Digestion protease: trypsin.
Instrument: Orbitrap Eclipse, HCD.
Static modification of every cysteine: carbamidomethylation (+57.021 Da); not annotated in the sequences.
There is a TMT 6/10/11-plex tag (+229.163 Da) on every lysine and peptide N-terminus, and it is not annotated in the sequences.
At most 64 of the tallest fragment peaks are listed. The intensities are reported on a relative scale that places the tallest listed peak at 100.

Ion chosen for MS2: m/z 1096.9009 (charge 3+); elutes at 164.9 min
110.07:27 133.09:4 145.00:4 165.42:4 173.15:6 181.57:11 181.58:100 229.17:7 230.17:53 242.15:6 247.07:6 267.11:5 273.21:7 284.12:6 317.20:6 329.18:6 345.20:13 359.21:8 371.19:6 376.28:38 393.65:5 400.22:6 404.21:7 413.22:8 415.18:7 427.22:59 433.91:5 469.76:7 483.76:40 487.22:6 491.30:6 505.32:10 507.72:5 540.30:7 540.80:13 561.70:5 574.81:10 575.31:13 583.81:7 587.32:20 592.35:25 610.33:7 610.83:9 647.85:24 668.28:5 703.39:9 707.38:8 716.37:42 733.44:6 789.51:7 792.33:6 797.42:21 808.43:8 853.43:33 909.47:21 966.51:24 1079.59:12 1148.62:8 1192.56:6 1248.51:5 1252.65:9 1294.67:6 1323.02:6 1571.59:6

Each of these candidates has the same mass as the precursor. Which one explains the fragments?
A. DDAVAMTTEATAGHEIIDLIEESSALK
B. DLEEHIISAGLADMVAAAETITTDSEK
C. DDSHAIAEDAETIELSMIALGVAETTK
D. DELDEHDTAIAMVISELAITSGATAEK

Final answer: B, DLEEHIISAGLADMVAAAETITTDSEK. Matched b and y fragment ions: 3 for A, 19 for B, 2 for C and 4 for D.

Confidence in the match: 0.99
Marked peaks: b5 2+ = 427.22 | cleaved tag = 230.17 | b4 = 716.37 | b6 2+ = 483.76 | y1 = 376.28 | b5 = 853.43 | H immonium = 110.07 | y3 = 592.35 | b6 = 966.51 | b10 2+ = 647.85 | y6 = 909.47 | b13 2+ = 797.42 | b3 = 587.32 | b1 = 345.20 | b8-H2O 2+ 13C = 575.31 | b7 = 1079.59 | y2 = 505.32 | b8-H2O 2+ = 574.81 | y9 = 1252.65 | b9-H2O 2+ 13C = 610.83 | y4 = 707.38 | b8-H2O = 1148.62 | y5 = 808.43 | b8 2+ = 583.81 | b7 2+ = 540.30 | b9-H2O 2+ = 610.33 | internal ISAG = 329.18 | internal AGL = 242.15 | a1 = 317.20 | internal DM = 247.07 | internal EH = 267.11